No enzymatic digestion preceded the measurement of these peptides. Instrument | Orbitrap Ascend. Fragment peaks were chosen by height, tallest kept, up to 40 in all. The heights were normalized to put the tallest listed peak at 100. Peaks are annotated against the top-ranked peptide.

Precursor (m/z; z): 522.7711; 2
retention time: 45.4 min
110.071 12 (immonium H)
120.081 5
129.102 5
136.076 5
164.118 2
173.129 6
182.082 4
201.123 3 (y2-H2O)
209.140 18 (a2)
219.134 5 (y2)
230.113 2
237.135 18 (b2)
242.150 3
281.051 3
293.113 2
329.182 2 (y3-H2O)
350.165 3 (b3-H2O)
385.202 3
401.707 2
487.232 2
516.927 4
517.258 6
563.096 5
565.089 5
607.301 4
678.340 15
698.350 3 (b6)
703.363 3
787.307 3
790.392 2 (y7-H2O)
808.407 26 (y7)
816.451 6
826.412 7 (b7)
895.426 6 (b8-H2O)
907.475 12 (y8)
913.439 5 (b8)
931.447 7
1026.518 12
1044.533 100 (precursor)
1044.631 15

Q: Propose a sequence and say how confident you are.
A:
1) HVMKAMQSL, near certain, 99%

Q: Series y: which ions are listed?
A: y2, y7 and y8.